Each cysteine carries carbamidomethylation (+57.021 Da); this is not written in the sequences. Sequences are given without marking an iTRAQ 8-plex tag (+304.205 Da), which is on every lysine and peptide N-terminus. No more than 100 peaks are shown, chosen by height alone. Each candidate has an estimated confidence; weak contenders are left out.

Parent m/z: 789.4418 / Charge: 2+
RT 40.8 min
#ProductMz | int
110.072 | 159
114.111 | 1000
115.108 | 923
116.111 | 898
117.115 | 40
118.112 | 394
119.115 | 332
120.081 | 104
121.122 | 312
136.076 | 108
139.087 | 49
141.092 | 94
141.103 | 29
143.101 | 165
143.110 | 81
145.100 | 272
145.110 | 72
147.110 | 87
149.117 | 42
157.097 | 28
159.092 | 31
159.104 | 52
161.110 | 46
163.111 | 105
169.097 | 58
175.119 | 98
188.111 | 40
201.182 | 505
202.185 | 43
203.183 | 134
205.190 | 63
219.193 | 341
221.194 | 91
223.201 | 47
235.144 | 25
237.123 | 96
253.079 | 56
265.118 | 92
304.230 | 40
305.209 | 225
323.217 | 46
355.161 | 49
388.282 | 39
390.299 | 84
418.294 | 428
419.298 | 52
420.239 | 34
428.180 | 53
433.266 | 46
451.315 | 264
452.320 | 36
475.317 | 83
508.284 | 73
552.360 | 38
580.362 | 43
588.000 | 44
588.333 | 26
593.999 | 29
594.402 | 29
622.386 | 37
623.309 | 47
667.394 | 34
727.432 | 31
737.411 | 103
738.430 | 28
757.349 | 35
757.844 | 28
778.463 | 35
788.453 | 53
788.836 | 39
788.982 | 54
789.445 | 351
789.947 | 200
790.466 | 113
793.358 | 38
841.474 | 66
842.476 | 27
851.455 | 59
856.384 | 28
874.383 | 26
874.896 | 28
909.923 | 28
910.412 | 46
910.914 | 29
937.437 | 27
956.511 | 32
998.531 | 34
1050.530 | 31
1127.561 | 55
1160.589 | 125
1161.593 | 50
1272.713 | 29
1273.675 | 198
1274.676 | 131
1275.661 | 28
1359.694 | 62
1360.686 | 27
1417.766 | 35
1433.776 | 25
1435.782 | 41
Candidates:
* IGFDNFEK, 99%
PTMs: only the fixed ones; Chemical formula: C59[13C]14H112N16[15N]2O20; Cleavages seen: 7 of 7; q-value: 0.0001; Order not shown by the fragments: none
Explained peaks:
114.111 → reporter
115.108 → reporter
116.111 → reporter
117.115 → reporter
118.112 → reporter
119.115 → reporter
121.122 → reporter
390.299 → a(1)
418.294 → b(1)
419.298 → b(1) isotope
451.315 → y(1)
452.320 → y(1) isotope
475.317 → b(2)
580.362 → y(2)
594.402 → a(3)
622.386 → b(3)
727.432 → y(3)
737.411 → b(4)
789.445 → prec^2
789.947 → prec^2 isotope
841.474 → y(4)
842.476 → y(4) isotope
851.455 → b(5)
956.511 → y(5)
998.531 → b(6)
1127.561 → b(7)
1160.589 → y(7)
1161.593 → y(7) isotope

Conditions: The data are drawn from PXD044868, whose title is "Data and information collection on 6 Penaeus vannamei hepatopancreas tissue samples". Biological source: Penaeus vannamei. Sample conditions: material: hepatopancreas; treatment: white spot syndrome virus infection; time: 12 h post infection. Proteolysis: trypsin. Source instrument: Q Exactive HF.